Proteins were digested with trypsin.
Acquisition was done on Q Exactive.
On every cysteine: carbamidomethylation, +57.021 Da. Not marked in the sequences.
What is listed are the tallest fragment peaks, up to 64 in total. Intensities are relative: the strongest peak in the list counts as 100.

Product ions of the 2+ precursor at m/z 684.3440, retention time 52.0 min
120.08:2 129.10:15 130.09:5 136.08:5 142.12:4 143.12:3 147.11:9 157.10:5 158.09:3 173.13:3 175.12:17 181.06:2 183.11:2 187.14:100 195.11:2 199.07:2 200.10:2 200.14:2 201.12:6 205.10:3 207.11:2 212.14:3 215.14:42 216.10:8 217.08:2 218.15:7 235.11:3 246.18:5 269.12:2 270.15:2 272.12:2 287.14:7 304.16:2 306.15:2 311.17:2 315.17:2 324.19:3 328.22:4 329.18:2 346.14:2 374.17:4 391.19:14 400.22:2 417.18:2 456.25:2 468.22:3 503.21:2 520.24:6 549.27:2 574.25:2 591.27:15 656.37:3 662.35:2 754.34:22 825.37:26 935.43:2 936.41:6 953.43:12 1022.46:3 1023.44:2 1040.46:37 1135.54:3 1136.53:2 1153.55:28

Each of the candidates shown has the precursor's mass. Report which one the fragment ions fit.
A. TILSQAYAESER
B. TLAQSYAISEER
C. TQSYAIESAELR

Answer: A (TILSQAYAESER). Matching the b and y ions to the spectrum gives 12 for A, 5 for B and 1 for C.

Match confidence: high
Fragment ions:
  175.12 y1
  304.16 y2
  391.19 y3
  520.24 y4
  591.27 y5
  754.34 y6
  825.37 y7
  953.43 y8
  1040.46 y9
  1153.55 y10
  215.14 b2
  328.22 b3
  158.09 y1-NH3
  287.14 y2-NH3
  374.17 y3-NH3
  503.21 y4-NH3
  574.25 y5-NH3
  935.43 y8-H2O
  936.41 y8-NH3
  468.22 y8-H2O++
  1022.46 y9-H2O
  1023.44 y9-NH3
  1135.54 y10-H2O
  1136.53 y10-NH3
  187.14 a2
  173.13 int(LS-CO)
  183.11 int(LS-H2O)
  199.07 int(ES-H2O)
  200.10 int(QA)
  201.12 int(LS)
  207.11 int(AY-CO)
  216.10 int(SQ)
  217.08 int(ES)
  235.11 int(AY)
  311.17 int(LSQ-H2O)
  329.18 int(LSQ)
  400.22 int(LSQA)
  136.08 imm Y